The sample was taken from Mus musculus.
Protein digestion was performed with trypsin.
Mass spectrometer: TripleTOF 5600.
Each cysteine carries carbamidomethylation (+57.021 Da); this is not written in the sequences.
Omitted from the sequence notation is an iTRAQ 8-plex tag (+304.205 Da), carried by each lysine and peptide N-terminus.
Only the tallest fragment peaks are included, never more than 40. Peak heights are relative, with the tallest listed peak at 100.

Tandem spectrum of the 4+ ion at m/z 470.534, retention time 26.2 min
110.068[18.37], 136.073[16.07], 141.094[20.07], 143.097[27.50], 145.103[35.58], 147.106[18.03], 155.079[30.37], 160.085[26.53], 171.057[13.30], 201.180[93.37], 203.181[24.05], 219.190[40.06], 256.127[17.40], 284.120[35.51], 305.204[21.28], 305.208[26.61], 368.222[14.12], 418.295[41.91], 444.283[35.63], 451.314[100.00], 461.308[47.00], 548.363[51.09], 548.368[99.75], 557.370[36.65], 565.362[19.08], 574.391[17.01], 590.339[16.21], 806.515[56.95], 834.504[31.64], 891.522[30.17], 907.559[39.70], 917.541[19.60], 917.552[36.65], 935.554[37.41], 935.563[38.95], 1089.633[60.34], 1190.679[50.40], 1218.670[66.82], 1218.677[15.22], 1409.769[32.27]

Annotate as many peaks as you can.
136.073  imm. Y
256.127  internal-TPG
284.120  internal-PGE
305.208  tag ion
451.314  y1
461.308  b1
548.368  y2
557.370  b2-NH3
574.391  b2
806.515  a4
834.504  b4
907.559  a5
917.552  b5-H2O
935.563  b5
1089.633  b7
1190.679  y8-H2O
1218.677  b8

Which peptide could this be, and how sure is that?
RIPYTPGEIPK
Estimated confidence: almost certain